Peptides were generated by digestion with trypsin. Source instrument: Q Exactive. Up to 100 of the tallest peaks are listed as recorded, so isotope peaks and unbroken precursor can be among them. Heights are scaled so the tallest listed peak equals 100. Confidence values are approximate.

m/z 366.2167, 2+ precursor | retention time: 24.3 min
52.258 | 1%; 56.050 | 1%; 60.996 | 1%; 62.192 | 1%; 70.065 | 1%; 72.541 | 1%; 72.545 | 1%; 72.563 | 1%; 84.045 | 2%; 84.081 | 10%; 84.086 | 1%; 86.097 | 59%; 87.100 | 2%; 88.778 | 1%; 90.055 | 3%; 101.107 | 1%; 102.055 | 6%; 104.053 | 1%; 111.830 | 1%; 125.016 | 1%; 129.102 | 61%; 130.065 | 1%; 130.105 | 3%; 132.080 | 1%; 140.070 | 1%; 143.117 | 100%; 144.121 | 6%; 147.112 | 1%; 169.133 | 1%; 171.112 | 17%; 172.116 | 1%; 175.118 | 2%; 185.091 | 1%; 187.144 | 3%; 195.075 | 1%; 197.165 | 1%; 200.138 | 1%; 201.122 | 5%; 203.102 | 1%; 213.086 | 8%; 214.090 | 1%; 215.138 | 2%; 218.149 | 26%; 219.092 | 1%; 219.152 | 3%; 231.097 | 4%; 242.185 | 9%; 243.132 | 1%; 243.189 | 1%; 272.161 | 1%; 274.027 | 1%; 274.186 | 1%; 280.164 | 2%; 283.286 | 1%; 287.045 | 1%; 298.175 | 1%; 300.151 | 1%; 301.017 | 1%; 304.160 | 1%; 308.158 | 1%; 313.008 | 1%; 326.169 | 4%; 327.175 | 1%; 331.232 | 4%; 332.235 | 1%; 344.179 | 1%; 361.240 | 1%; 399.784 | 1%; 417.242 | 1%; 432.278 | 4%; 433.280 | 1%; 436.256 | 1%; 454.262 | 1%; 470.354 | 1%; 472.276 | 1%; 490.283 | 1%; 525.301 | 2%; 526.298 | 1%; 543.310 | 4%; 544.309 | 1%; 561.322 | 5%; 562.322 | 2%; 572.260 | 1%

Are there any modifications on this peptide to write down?
The answer is no.

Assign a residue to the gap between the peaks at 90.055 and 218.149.
Observed difference: 128.094. Matching residue: lysine (K). Residue mass: 128.095.

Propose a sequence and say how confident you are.
1. GLETLKA, secure, 99%

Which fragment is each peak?
84.045 is Imm-E-H2O | 84.081 is Imm-K-NH3 | 86.097 is Imm-L/I | 87.100 is Imm-L/I isotope | 90.055 is y1 | 101.107 is Imm-K | 102.055 is Imm-E | 143.117 is a2 | 144.121 is a2 isotope | 171.112 is b2 | 172.116 is b2 isotope | 187.144 is internal TL-CO | 200.138 is y2-H2O | 201.122 is y2-NH3 | 203.102 is internal ET-CO | 213.086 is internal ET-H2O | 214.090 is internal ET-H2O isotope | 215.138 is internal TL | 218.149 is y2 | 219.152 is y2 isotope | 231.097 is internal ET | 242.185 is internal LK | 243.132 is internal LE | 243.189 is internal LK isotope | 272.161 is a3 | 300.151 is b3 | 326.169 is internal LET-H2O | 327.175 is internal LET-H2O isotope | 331.232 is y3 | 332.235 is y3 isotope | 344.179 is internal LET | 432.278 is y4 | 433.280 is y4 isotope | 472.276 is internal ETLK | 543.310 is y5-H2O | 544.309 is y5-H2O isotope | 561.322 is y5 | 562.322 is y5 isotope

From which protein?
Rubrerythrin (rbr, A0A0K2GF07), residues 135 to 141.

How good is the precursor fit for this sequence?
The error is -5.0 ppm relative to the theoretical m/z of 366.2185.